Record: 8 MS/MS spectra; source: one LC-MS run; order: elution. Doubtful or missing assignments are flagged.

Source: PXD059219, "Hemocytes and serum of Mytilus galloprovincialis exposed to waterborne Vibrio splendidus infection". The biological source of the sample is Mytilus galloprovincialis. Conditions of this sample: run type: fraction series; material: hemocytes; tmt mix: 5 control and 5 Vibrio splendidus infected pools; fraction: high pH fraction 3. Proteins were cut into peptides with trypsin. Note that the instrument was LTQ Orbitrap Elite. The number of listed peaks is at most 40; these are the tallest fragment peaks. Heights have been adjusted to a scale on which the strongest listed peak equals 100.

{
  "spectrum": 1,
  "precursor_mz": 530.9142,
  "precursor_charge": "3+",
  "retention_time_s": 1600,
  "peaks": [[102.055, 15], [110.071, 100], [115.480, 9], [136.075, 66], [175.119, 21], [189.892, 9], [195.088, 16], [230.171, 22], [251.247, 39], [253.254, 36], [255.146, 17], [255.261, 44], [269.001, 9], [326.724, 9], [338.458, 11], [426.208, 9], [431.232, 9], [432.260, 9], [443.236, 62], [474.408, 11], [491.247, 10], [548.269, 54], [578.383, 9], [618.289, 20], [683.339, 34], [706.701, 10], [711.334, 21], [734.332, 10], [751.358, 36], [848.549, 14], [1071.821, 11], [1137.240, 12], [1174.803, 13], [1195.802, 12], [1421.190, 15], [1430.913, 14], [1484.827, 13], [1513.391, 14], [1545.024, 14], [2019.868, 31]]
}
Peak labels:
175.119  y(1) +R
443.236  y(5)
751.358  y(9)
491.247  b(2) +(tmt)-C(cam)T
548.269  b(3) +G
711.334  b(4) +Y
255.146  y(2)-17
426.208  y(5)-17
734.332  y(9)-17
683.339  a(4)
195.088  internal GH
102.055  imm. E
110.071  imm. H
136.075  imm. Y
230.171  intact tag
First choice: (tmt)-C(cam)TGYEGGGHGGGPR
Match probability: 0.90
Species: Mytilus galloprovincialis; Stretches of unproven order: C1-T2, G6-H9, G10-P13

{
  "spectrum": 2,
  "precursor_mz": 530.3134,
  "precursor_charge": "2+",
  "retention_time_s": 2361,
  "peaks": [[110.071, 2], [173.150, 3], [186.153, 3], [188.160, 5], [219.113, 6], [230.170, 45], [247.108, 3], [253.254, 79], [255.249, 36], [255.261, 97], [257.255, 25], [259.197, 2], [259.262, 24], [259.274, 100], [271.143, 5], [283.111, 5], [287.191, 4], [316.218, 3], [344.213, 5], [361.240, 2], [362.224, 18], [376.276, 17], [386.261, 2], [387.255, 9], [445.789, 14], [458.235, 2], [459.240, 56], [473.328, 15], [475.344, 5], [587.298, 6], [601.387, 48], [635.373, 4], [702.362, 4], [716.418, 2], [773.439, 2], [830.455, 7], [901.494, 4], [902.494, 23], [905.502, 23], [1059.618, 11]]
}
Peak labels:
376.276  y(1) +K(tmt)
473.328  y(2) +P
601.387  y(4) +AG
716.418  y(5) +N(deam)
773.439  y(6) +G
287.191  b(1) +(tmt)-G
344.213  b(2) +G
459.240  b(3) +N(deam)
587.298  b(5) +AG
259.197  a(1)
316.218  a(2)
1059.618  precursor
230.170  intact tag
First choice: (tmt)-GGN(deam)AGPK(tmt)
Match probability: 0.99
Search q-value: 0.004; Stretches of unproven order: A4-G5

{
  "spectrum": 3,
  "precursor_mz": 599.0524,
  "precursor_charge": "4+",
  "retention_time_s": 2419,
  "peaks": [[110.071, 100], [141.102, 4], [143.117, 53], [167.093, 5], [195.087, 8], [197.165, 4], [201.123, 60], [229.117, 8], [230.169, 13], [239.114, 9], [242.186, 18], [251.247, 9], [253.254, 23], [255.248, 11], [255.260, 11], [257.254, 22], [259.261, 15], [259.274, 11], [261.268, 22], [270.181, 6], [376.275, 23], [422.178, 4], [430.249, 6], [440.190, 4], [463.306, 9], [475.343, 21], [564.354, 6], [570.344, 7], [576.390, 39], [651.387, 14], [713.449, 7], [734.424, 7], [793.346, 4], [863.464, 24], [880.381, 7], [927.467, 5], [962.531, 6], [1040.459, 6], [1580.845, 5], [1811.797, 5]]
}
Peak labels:
376.275  y(1) +K(tmt)
475.343  y(2) +V
576.390  y(3) +T
713.449  y(4) +H
229.117  b(2) +DI
793.346  b(8)-18
880.381  b(9)-18
201.123  a(2)
167.093  internal HG-28
195.087  internal HG
239.114  internal TH
110.071  imm. H
230.169  intact tag
First choice: DIETHGGTSHASVEGTTHTVK(tmt)
Match probability: 0.90
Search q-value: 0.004; Species: Mytilus galloprovincialis; Stretches of unproven order: D1-I2, E3-T17

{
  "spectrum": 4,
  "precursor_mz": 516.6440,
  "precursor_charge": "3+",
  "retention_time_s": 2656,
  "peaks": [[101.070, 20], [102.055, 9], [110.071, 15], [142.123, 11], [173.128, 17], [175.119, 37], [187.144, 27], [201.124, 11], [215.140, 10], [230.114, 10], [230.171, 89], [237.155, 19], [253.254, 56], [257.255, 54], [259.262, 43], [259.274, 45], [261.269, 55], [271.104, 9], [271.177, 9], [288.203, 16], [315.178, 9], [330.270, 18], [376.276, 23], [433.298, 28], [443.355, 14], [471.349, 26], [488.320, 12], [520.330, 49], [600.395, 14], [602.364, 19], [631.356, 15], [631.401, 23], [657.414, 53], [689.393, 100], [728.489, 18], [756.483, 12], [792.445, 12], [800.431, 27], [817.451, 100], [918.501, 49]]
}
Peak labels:
376.276  y(1) +K(tmt)
433.298  y(2) +G
520.330  y(3) +S
792.445  y(6) +GSQ
471.349  b(2) +K(tmt)I
600.395  b(3) +E
657.414  b(4) +G
756.483  b(5) +V
631.356  y(4)-17
330.270  a(1)
443.355  a(2)
728.489  a(5)
101.070  imm. Q
102.055  imm. E
230.171  intact tag
First choice: K(tmt)IEGVGSQSGK(tmt)
Match probability: 0.95
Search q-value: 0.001; Species: Mytilus galloprovincialis; Stretches of unproven order: K1-I2, G6-Q8

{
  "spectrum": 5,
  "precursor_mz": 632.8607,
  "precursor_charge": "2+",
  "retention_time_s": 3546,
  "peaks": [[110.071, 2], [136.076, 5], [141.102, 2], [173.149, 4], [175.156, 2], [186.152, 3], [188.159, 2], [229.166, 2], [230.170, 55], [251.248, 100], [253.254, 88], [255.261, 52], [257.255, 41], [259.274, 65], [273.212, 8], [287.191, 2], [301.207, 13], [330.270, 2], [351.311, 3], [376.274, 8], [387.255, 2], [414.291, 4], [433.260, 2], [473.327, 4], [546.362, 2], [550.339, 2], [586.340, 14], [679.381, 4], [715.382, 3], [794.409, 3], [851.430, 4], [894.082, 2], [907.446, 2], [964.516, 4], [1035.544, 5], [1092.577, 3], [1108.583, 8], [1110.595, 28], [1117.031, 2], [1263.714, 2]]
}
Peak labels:
376.274  y(1) +K(tmt)
550.339  y(3) +SS
679.381  y(4) +E
794.409  y(5) +D
851.430  y(6) +G
964.516  y(7) +I
301.207  b(1) +(tmt)-A
414.291  b(2) +I
586.340  b(4) +GD
715.382  b(5) +E
273.212  a(1)
230.170  intact tag
First choice: (tmt)-AIGDESSK(tmt)
Match probability: 0.90
Stretches of unproven order: none

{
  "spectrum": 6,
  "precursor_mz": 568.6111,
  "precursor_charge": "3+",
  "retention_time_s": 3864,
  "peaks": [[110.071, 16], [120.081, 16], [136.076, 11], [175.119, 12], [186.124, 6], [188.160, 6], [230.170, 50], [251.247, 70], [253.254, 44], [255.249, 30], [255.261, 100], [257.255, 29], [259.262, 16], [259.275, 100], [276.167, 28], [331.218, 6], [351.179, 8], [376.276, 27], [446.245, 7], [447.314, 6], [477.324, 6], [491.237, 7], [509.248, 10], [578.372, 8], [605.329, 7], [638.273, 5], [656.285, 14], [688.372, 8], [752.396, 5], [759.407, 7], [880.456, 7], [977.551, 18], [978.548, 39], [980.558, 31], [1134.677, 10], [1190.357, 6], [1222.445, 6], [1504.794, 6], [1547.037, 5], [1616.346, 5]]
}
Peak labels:
175.119  y(1) +R
276.167  y(2) +T
605.329  y(5) +TID
752.396  y(6) +F
880.456  y(7) +Q
351.179  b(3) +NVH
509.248  b(5) +AS
656.285  b(6) +M(ox)
491.237  b(5)-18
638.273  b(6)-18
186.124  a(2)
110.071  imm. H
120.081  imm. F
First choice: NVHASM(ox)PAQFTIDTR
Match probability: 0.99
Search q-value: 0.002; Species: Mytilus galloprovincialis; Stretches of unproven order: N1-H3, A4-S5, P7-A8, T11-D13

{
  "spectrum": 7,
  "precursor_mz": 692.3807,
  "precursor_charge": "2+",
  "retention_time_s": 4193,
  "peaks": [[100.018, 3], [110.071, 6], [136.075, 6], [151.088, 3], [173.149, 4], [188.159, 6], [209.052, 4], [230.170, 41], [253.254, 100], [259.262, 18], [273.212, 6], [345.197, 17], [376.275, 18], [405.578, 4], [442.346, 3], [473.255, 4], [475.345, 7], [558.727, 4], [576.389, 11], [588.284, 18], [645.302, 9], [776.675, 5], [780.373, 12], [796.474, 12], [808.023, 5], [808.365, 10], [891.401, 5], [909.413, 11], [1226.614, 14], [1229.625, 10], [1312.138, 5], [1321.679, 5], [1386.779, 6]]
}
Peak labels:
376.275  y(1) +K(tmt)
475.345  y(2) +V
576.389  y(3) +T
796.474  y(5) +GY
345.197  b(1) +(tmt)-D
473.255  b(2) +Q
588.284  b(3) +N(deam)
645.302  b(4) +G
808.365  b(5) +Y
909.413  b(6) +T
891.401  b(6)-18
780.373  a(5)
136.075  imm. Y
230.170  intact tag
First choice: (tmt)-DQN(deam)GYTVK(tmt)
Match probability: 0.99
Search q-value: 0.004; Species: Mytilus galloprovincialis; Stretches of unproven order: none

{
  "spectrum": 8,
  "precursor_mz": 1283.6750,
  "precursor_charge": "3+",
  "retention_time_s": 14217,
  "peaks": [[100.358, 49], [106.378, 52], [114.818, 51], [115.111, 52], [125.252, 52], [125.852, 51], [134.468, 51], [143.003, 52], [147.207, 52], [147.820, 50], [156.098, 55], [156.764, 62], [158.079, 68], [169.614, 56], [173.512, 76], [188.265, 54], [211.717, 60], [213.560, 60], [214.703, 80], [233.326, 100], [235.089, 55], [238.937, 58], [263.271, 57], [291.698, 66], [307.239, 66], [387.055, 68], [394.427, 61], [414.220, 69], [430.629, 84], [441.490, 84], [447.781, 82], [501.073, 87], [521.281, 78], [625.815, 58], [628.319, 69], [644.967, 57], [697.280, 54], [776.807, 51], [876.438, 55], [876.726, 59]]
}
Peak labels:
625.815  y(9)^2+
414.220  b(5)^2+
First choice: (tmt)-THDMLSEWEK(tmt)EK(tmt)PIEGELMPDSAMK(tmt) via the M+1 peak
Match probability: 0.60